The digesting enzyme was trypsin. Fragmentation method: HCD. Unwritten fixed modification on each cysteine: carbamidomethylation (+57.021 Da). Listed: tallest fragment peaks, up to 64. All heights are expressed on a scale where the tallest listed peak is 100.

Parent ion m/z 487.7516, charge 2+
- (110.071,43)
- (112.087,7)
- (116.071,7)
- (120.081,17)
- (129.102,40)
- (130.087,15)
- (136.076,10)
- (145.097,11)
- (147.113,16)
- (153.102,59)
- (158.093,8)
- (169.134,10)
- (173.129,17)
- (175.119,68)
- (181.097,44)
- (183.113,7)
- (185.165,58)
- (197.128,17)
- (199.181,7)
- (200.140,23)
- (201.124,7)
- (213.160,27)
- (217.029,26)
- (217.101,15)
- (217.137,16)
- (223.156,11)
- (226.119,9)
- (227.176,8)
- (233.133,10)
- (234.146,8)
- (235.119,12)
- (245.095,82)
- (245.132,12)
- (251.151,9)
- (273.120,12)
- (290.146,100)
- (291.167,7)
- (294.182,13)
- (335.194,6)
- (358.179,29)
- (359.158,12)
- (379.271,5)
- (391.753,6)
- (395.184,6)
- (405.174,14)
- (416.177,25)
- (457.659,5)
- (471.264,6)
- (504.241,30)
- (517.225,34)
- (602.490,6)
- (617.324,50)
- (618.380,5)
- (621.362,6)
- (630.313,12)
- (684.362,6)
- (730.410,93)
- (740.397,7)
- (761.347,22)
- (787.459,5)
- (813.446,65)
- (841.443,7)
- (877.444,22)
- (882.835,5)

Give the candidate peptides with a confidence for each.
PM[Oxidation]LLVDDR
Est. probability: 0.99

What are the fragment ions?
R-17 immonium = 112.09, y1-17 = 158.09, y1 = 175.12, b2-64 = 181.10, a2 = 217.10, b2 = 245.10, y2-17 = 273.12, y2 = 290.15, b3-64 = 294.18, b3 = 358.18, y3 = 405.17, b4 = 471.26, y4 = 504.24, y5 = 617.32, b6-64 = 621.36, y6 = 730.41, y7-64 = 813.45, y7 = 877.44

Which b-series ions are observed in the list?
b2, b3 and b4.